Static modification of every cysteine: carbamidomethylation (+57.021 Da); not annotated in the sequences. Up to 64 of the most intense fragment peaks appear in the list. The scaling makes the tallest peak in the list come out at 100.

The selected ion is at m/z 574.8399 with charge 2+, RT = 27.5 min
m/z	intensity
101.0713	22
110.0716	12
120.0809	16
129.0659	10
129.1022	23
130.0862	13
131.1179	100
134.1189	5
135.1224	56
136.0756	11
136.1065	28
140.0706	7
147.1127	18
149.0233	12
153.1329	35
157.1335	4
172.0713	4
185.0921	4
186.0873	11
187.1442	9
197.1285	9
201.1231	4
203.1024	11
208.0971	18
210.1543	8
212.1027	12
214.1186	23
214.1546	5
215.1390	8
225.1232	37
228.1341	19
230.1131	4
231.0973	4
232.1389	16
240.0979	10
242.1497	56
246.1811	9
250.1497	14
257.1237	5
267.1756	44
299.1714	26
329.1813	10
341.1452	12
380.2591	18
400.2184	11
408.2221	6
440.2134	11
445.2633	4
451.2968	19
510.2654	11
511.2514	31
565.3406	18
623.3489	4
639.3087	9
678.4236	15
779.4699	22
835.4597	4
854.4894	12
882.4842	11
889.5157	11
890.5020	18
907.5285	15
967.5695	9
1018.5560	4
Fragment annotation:
101.0713	imm(Q)
135.1224	y1-H2O
136.1065	y1-NH3
153.1329	y1
214.1546	a2
225.1232	b2-NH3
242.1497	b2
250.1497	y2-NH3
267.1756	y2
299.1714	int(LNA)
329.1813	int(TLN)
380.2591	y3
400.2184	int(TLNA)
445.2633	y8-H2O++
451.2968	y4
565.3406	y5
678.4236	y6
779.4699	y7
889.5157	y8-H2O
890.5020	y8-NH3
907.5285	y8
1018.5560	y9-NH3
Candidate sequences: {"LQQTLNALNK(+6.02)": 0.99}
Modifications: a heavy SILAC label on K10; Formula: C43[13C]6H87N15O16; Precursor mass error: -0.4 ppm; Share of listed intensity explained: 48%; Bonds covered: 8 of 9; Protein: Ras GTPase-activating-like protein IQGAP2 (Iqgap2, Q3UQ44); Taxon: Mus musculus; Neutral mass: 1147.665 Da

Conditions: Organism: Mus musculus. Sample conditions: treatment: germ-free. The protease used was trypsin. The fragments were produced by HCD.